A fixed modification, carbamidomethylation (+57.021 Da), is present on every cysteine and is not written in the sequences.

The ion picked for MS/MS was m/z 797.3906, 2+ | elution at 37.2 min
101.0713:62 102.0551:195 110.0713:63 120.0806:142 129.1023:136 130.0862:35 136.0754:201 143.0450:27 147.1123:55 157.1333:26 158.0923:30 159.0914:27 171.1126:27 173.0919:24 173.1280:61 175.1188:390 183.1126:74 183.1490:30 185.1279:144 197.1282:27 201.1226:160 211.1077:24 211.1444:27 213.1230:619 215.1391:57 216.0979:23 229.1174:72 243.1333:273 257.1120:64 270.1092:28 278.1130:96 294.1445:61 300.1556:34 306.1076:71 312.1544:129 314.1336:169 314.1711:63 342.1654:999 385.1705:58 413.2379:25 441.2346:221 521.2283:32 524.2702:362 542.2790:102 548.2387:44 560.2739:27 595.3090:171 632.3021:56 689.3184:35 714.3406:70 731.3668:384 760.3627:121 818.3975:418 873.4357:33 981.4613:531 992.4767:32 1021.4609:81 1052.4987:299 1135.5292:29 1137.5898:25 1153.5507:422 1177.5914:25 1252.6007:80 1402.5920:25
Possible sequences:
#1 [Acetyl]-GLEVTAYSPLGSSDR (confidence 99%)
Calculated monoisotopic mass: 1592.7682 Da | Bond coverage: 9 of 14 | Protein's organism: Homo sapiens | Neutral mass: 1592.767 Da
Ions assigned:
y1 175.1188
y5 521.2283
y7 731.3668
y8 818.3975
y9 981.4613
y10 1052.4987
y11 1153.5507
b2 213.1230
b3 342.1654
b4 441.2346
b5 542.2790
y1-NH3 158.0923
y7-NH3 714.3406
y11-H2O 1135.5292
b5-H2O 524.2702
b6-H2O 595.3090
a2 185.1279
a3 314.1711
a4 413.2379
internal LG 171.1126
internal TA 173.0919
internal VT-CO 173.1280
internal VT-H2O 183.1126
internal PL-CO 183.1490
internal VT 201.1226
internal EV-H2O 211.1077
internal PL 211.1444
internal LE-CO 215.1391
internal EV 229.1174
internal LE 243.1333
imm. E 102.0551
imm. Y 136.0754

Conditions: Source organism: Homo sapiens. Recorded for this sample: run type: fraction series; material: post-mortem brain tissue; clinical group: dementia; fraction: ERLIC fraction 12. Protease: trypsin. Which fragmentation method? HCD.